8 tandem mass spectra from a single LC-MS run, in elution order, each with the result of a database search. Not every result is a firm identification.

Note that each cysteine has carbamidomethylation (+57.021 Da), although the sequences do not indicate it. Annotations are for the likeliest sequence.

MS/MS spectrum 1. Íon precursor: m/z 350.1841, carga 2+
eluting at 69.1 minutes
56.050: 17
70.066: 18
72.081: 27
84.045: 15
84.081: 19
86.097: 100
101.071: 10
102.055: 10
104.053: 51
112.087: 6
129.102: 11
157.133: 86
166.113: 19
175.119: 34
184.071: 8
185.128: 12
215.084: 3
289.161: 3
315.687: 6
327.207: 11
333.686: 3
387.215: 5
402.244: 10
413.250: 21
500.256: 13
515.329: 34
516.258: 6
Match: no reliable match

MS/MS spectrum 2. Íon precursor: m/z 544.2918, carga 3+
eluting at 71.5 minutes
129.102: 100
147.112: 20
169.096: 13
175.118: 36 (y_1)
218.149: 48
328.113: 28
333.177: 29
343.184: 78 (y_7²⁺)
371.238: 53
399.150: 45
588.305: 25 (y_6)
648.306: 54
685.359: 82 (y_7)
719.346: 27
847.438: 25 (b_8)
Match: QQHAAPTIVPPSAASR
Estimated probability: 0.90
Other possibilities: -
Error: -3.1 ppm; Source protein: DNA translocase FtsK (ftsK, Q88FS8); Residues: 298-313

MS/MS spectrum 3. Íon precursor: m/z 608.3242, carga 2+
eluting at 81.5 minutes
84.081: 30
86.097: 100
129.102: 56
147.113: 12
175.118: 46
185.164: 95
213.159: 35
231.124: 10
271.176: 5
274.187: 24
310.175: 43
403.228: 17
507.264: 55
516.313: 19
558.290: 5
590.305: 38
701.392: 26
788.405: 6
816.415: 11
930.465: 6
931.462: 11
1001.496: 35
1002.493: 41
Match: unassigned

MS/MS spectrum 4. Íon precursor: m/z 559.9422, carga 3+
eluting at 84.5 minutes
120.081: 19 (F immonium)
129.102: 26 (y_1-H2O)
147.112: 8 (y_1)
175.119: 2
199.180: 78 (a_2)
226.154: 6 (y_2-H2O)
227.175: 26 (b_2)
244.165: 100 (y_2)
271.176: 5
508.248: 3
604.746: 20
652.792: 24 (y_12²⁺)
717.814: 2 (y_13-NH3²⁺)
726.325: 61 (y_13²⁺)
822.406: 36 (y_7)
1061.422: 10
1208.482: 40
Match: LLFGGACHYSGRDPK
Estimated probability: 0.90
Other possibilities: -
Error: -2.7 ppm; Source protein: Oxidoreductase (PP_5273, Q88CA8); Residues: 299-313

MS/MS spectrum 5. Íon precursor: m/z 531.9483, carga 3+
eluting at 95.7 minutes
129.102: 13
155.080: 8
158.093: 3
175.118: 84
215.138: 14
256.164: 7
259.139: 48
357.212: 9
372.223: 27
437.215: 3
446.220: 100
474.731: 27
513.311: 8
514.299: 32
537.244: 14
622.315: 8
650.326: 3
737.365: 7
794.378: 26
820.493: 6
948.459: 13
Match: no reliable match

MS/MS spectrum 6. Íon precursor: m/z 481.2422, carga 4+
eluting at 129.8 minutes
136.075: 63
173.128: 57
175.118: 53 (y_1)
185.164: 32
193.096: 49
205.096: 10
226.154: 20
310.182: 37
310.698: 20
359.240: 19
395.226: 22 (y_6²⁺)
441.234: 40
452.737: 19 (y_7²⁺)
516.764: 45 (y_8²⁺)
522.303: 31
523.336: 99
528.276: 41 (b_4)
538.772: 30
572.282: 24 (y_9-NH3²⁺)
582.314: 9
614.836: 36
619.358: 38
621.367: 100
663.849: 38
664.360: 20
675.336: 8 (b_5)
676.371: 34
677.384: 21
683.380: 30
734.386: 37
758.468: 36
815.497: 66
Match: LREEFSQQDVDRLMR
Estimated probability: 0.90
Other possibilities: -
Error: -4.1 ppm; Source protein: Chromosome partitioning protein ParA (PP_0693, Q88Q05); Residues: 405-419

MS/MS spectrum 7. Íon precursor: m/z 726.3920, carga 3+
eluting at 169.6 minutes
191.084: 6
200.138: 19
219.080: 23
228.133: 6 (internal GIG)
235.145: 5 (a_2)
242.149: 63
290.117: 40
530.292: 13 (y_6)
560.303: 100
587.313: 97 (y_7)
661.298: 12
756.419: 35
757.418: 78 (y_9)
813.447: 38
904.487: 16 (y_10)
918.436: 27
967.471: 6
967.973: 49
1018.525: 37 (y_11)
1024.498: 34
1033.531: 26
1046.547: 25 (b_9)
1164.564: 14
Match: YVKEILANDINFGIGPAGTGK
Estimated probability: 0.90
Other possibilities: -
Error: +0.6 ppm; Source protein: PhoH-like protein (ybeZ, Q88DN7); Residues: 123-143

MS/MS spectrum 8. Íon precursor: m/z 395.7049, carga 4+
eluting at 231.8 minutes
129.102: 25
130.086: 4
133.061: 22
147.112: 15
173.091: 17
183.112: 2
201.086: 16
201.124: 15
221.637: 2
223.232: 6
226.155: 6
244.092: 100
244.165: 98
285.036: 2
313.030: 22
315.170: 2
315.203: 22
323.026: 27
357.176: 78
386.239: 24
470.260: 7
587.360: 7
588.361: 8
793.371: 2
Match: none found

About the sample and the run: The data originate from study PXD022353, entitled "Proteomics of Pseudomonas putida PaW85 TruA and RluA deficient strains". Sampled organism(s): Pseudomonas putida KT2440. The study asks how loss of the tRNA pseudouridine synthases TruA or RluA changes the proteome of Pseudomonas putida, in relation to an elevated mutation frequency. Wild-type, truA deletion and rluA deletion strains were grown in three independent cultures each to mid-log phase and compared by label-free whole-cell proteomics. The sample: strain: PaW85 (KT2440 isogenic); material: whole cells; genotype: rluA deletion; medium: M9 glucose + casamino acids; time: mid-log phase. The proteins had been digested by trypsin. MS used: LTQ Orbitrap XL.